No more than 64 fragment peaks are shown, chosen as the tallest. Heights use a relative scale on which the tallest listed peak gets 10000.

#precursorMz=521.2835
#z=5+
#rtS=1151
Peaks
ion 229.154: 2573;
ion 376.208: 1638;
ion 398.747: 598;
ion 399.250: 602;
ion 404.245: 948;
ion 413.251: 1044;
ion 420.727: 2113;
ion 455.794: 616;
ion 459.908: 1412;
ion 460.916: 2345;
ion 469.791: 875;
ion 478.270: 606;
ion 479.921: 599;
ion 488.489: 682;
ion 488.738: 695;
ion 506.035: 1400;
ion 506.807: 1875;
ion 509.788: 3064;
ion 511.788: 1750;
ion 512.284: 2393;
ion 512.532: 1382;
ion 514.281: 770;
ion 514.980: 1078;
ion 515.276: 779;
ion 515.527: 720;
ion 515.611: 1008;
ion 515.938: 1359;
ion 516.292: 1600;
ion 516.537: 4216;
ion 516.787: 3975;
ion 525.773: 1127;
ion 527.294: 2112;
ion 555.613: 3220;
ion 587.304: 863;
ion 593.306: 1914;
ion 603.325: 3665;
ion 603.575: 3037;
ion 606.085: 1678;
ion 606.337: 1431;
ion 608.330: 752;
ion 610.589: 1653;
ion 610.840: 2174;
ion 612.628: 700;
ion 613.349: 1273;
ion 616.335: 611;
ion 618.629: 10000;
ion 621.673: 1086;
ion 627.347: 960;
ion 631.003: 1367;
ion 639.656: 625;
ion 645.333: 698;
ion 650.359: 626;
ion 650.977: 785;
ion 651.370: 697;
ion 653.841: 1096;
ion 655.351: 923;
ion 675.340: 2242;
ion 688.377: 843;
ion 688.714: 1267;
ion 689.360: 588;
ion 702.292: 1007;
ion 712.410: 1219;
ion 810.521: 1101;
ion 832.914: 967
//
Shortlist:
  RQLEGKLLGTEAGNSKGKEQPAKY (prob. 90%)
PTMs: none
Mass error: -2.4 ppm
Bond coverage: 7 of 23
Protein match: Nop domain-containing protein (CHLRE_10g441400v5, A0A2K3DAI9)
Organism: Chlamydomonas reinhardtii
Measured neutral mass: 2601.381 Da
Order not fixed by the main ion series: R1-E4, G5-K6, G9-E11, G13-Q20, P21-Y24
Fragment ions: 555.613 = y16³⁺; 527.294 = b4; 593.306 = y17³⁺; 459.908 = y13³⁺; 631.003 = y18³⁺; 613.349 = b11²⁺; 712.410 = b6; 653.841 = y12²⁺; 413.251 = b7²⁺; 832.914 = y16²⁺; 404.245 = b7-H2O²⁺; 469.791 = b8²⁺; 645.333 = y12-NH3²⁺; 478.270 = y4; 689.360 = y13²⁺

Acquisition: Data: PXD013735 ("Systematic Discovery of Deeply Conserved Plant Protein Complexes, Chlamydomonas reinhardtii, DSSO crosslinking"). Sample from Chlamydomonas reinhardtii. Sample details: run type: fraction series; strain: UTEX 90; material: whole-cell native extract; treatment: DSSO crosslinking (0.5 mM, 1 hour); extract: size exclusion chromatography fraction of native extract; fraction: SEC fraction 6. The proteins had been digested by chymotrypsin. Acquired on Orbitrap Fusion Lumos with CID.